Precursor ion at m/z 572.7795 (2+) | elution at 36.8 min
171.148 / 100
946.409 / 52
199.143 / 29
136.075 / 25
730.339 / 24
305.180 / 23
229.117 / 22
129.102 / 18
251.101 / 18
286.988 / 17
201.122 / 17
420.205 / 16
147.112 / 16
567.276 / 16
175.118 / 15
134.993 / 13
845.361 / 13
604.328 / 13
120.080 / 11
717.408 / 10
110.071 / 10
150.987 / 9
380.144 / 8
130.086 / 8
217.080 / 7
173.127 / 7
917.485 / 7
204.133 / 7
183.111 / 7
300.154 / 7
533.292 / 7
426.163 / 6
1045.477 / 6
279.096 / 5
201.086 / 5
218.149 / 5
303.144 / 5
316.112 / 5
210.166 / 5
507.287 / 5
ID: VVTDYFDSAK (99%)
PTMs: none | Formula: C52H77N11O18 | Calculated monoisotopic mass: 1143.5448 Da | Error: -0.3 ppm | Cleavages seen: 9 of 9 | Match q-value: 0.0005 | Order not shown by the fragments: none
Annotated peaks: a2 171.148, y8 946.409, b2 199.143, Y immonium 136.075, y6 730.339, y3 305.180, y1-H2O 129.102, int. DY-CO 251.101, y2-NH3 201.122, y4 420.205, y1 147.112, y5 567.276, y7 845.361, F immonium 120.080, int. TDY 380.144, y1-NH3 130.086, int. TD 217.080, int. DYF 426.163, y9 1045.477, int. DY 279.096, y2 218.149
Another precursor seems to contribute: LDAEIASIEGK, charge 2, m/z 573.31; its peaks: y2 204.133, b2 229.117, b3 300.154, y5 533.292, y6 604.328, y7 717.408, y9 917.485

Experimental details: The digestion used trypsin. Instrument: Q Exactive HF-X.